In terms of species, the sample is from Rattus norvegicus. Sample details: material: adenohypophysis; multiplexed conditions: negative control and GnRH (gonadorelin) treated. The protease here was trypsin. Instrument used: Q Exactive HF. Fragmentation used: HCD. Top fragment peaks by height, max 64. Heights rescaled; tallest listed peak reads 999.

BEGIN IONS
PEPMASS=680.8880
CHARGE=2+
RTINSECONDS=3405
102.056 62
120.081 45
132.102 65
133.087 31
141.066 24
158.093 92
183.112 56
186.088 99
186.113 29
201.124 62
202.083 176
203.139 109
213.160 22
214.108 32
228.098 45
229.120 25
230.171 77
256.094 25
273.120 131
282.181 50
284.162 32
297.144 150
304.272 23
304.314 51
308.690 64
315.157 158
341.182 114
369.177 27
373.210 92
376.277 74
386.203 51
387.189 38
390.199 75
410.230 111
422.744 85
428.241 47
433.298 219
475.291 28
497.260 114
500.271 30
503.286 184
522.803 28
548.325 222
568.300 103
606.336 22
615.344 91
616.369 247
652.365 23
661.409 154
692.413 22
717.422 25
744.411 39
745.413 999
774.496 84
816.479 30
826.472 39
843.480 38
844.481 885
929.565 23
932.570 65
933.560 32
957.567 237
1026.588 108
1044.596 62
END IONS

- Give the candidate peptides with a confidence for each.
  * [+229.1629]-C[+57.0215]IIEVLSNAL (99%)

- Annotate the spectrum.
  m/z 102.056: imm. E
m/z 132.102: y1
m/z 158.093: NA-CO internal
m/z 183.112: LS-H2O internal
m/z 186.088: NA internal
m/z 201.124: LS internal
m/z 202.083: SN internal
m/z 203.139: y2
m/z 213.160: VL internal
m/z 229.120: EV internal
m/z 230.171: whole tag
m/z 273.120: SNA internal
m/z 386.203: y4-H2O
m/z 387.189: y4-NH3
m/z 390.199: b1
m/z 475.291: a2
m/z 500.271: y5-NH3
m/z 503.286: b2
m/z 616.369: b3
m/z 717.422: a4
m/z 745.413: b4
m/z 826.472: b5-H2O
m/z 844.481: b5
m/z 929.565: a6
m/z 957.567: b6
m/z 1026.588: b7-H2O
m/z 1044.596: b7

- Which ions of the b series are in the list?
  b1, b2, b3, b4, b5, b6 and b7.

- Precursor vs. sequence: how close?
  m/z (calc) = 680.8890; error = -1.5 ppm.